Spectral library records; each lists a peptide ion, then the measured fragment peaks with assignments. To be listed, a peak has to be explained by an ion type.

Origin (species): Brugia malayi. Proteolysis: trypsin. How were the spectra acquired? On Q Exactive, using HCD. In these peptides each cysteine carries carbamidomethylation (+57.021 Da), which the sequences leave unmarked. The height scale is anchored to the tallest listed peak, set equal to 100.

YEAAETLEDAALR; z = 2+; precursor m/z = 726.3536
102.055 9 imm. E
112.087 2 imm. R-17
115.087 8 internal AA-28
136.075 100 imm. Y
143.081 7 internal AA
157.133 2 internal AL-28
158.092 7 y1-17
159.076 2 internal DA-28
173.092 4 internal EA-28
175.119 20 y1
183.076 2 internal EA-18
185.128 2 internal AL
187.071 3 internal DA
187.144 6 internal TL-28
197.128 3 internal TL-18
201.086 9 internal EA
213.087 6 internal ET-18
215.138 4 internal TL
231.097 2 internal ET
243.134 2 internal LE
245.076 2 internal ED
254.113 2 internal EAA-18
258.108 4 internal DAA
265.118 53 a2
271.176 6 y2-17
272.123 5 internal EAA
284.123 3 internal AET-18
288.202 4 y2
293.112 52 b2
298.103 2 internal EDA-18
302.133 2 internal AET
316.113 2 internal EDA
358.160 3 internal LED
359.240 4 y3
364.149 25 b3
407.191 2 a4
430.276 26 y4
435.186 5 b4
536.234 2 a5
545.303 12 y5
564.229 3 b5
674.345 18 y6
717.349 3 precursor-18^2
787.428 18 y7
888.476 30 y8
999.510 4 y9-18
1017.519 21 y9
1088.556 16 y10
1141.585 2 y11-18
1159.593 25 y11
Probability correct: 0.99

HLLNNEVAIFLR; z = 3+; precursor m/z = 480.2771
102.055 28 imm. E
110.072 53 imm. H
120.081 100 imm. F
143.118 13 internal VA-28
157.134 14 internal AI-28
158.092 8 y1-17
171.113 5 internal VA
175.119 57 y1
185.129 6 internal AI
199.180 7 internal LL-28
223.155 29 a2
227.176 7 internal LL
233.165 23 internal IF-28
251.150 44 b2
261.160 8 internal IF
271.176 7 y2-17
288.202 5 y2
332.195 8 internal AIF
346.223 22 b3-18
364.235 9 b3
418.246 10 y3-17
435.271 28 y3
461.249 5 b4-17
478.276 16 b4
548.356 24 y4
592.320 18 b5
619.393 61 y5
718.463 21 y6
721.363 24 b6
Probability correct: 0.99

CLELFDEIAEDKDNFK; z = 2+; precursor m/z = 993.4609
102.055 5 imm. E
120.080 25 imm. F
129.102 20 y1-18
130.086 5 y1-17
133.043 20 a1
147.112 7 y1
173.091 2 internal AE-28
201.087 3 internal AE
215.138 10 internal LE-28
217.081 3 internal DE-28
230.075 4 internal DN
235.107 4 internal FD-28
243.133 10 internal LE
244.128 5 internal DK
245.076 12 internal DE
246.126 100 a2
263.102 9 internal FD
274.121 38 b2
294.180 6 y2
316.112 3 internal AED
356.216 3 internal LEL
358.158 3 internal DEI
359.156 2 internal DKD
385.153 5 b3-18
391.196 3 y3-17
392.143 4 internal FDE
403.163 50 b3
408.222 7 y3
506.225 3 y4-17
516.247 6 b4
523.249 5 y4
651.344 7 y5
766.370 5 y6
895.414 4 y7
966.450 7 y8
984.454 3 precursor-18^2
984.948 10 precursor-17^2
1079.528 4 y9
1208.577 3 y10
1323.596 5 y11
1470.672 6 y12
1583.753 3 y13
Probability correct: 0.99

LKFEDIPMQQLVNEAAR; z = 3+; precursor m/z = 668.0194
101.071 28 imm. Q
102.055 15 imm. E
120.081 100 imm. F
158.092 8 y1-17
175.119 26 y1
317.193 12 y3
357.158 9 internal PMQ
392.144 12 internal FED
446.235 8 y4
485.218 9 internal PMQQ
518.296 7 b4
560.279 33 y5
628.822 8 y11^2
633.324 10 b5
659.346 52 y6
746.408 27 b6
772.431 29 y7
900.489 14 y8
974.495 7 b8
Probability correct: 0.99